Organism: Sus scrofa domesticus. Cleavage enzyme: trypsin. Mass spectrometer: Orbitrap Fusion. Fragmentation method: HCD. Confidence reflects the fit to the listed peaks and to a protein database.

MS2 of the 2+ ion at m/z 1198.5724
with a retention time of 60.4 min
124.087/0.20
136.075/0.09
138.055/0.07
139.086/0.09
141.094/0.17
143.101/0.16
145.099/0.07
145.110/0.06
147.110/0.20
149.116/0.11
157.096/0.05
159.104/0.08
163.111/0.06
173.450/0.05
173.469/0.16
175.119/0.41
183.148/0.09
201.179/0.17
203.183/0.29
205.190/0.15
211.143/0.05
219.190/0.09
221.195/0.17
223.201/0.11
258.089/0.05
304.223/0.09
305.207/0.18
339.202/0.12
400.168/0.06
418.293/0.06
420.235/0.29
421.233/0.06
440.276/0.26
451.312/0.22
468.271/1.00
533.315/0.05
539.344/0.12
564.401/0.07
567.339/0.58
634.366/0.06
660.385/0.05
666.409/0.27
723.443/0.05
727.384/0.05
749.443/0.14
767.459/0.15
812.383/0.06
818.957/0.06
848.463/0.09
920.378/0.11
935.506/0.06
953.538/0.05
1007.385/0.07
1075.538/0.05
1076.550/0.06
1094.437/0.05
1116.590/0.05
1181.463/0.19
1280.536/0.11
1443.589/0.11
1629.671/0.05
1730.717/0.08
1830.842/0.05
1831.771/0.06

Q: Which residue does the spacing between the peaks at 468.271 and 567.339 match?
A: Gap 99.068: valine (V), residue mass 99.068.

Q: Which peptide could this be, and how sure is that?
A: {"[+304.2054]-YVVTWYVSSSPC[+57.0215]AAC[+57.0215]ADR": "secure, 99%"}

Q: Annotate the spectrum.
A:
* 468.271 = b(1)+
* 567.339 = b(2)+
* 175.119 = y(1)+
* 666.409 = b(3)+
* 440.276 = a(1)+
* 1181.463 = y(11)+
* 767.459 = b(4)+
* 749.443 = b(4)-H2O+
* 539.344 = a(2)+
* 1280.536 = y(12)+
* 920.378 = y(8)+
* 1443.589 = y(13)+
* 136.075 = imm(Y)
* 1730.717 = y(15)+
* 1007.385 = y(9)+
* 1629.671 = y(14)+
* 1094.437 = y(10)+
* 1116.590 = b(6)+
* 953.538 = b(5)+
* 258.089 = internal-PC[+57.0215]

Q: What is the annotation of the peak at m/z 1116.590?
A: That's b(6)+ at m/z 1116.590, in other words the first 6 residues (YVVTWY), charge 1+.